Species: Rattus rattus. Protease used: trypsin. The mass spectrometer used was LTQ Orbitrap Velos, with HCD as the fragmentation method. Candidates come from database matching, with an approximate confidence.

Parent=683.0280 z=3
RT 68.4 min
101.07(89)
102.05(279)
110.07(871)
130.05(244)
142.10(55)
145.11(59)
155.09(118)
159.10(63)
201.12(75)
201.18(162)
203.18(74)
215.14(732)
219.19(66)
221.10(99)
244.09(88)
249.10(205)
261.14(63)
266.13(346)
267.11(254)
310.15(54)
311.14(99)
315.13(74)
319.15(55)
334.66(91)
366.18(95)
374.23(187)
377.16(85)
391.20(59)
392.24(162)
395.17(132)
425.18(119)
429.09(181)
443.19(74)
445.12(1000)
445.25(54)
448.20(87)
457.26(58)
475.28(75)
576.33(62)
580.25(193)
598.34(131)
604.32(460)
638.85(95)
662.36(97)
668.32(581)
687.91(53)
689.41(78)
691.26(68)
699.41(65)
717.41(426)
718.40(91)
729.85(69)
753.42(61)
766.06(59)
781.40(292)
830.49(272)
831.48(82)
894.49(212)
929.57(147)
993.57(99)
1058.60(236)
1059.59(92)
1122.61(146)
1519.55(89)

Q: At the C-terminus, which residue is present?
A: Threonine, written T.

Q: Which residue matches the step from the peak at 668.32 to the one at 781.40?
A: A gap of 113.08 fits leucine or isoleucine (L/I), residue mass 113.08.

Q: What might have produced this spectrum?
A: [iTRAQ8plex]-SM[Oxidation]ELLVEHQAQDILT, 99%

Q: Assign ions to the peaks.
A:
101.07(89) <immonium Q>
102.05(279) <y1-H2O>
110.07(871) <immonium H>
130.05(244) <unknown>
142.10(55) <unknown>
145.11(59) <unknown>
155.09(118) <unknown>
159.10(63) <unknown>
201.12(75) <unknown>
201.18(162) <unknown>
203.18(74) <unknown>
215.14(732) <y2-H2O>
219.19(66) <unknown>
221.10(99) <unknown>
244.09(88) <unknown>
249.10(205) <unknown>
261.14(63) <unknown>
266.13(346) <unknown>
267.11(254) <unknown>
310.15(54) <unknown>
311.14(99) <unknown>
315.13(74) <internal AQD>
319.15(55) <unknown>
334.66(91) <unknown>
366.18(95) <internal VEH>
374.23(187) <unknown>
377.16(85) <internal EHQ-H2O>
391.20(59) <unknown>
392.24(162) <b1>
395.17(132) <internal EHQ>
425.18(119) <unknown>
429.09(181) <unknown>
443.19(74) <internal QAQD>
445.12(1000) <unknown>
445.25(54) <unknown>
448.20(87) <unknown>
457.26(58) <unknown>
475.28(75) <b2-CH4SO>
576.33(62) <unknown>
580.25(193) <unknown>
598.34(131) <unknown>
604.32(460) <b3-CH4SO>
638.85(95) <unknown>
662.36(97) <unknown>
668.32(581) <b3>
687.91(53) <unknown>
689.41(78) <unknown>
691.26(68) <unknown>
699.41(65) <unknown>
717.41(426) <b4-CH4SO>
718.40(91) <b4-CH4SO iso1>
729.85(69) <b10++>
753.42(61) <a4>
766.06(59) <unknown>
781.40(292) <b4>
830.49(272) <b5-CH4SO>
831.48(82) <b5-CH4SO iso1>
894.49(212) <b5>
929.57(147) <b6-CH4SO>
993.57(99) <b6>
1058.60(236) <b7-CH4SO>
1059.59(92) <unknown>
1122.61(146) <b7>
1519.55(89) <unknown>

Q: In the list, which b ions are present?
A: b1, b3, b4, b5, b6, b7 and b10.

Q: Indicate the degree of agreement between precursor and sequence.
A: The theoretical value, m/z 683.0276, yields a relative error of +0.6 ppm.

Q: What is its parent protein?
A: 26S proteasome non-ATPase regulatory subunit 13 (Psmd13, B0BN93, Rattus norvegicus), residues 362 to 376.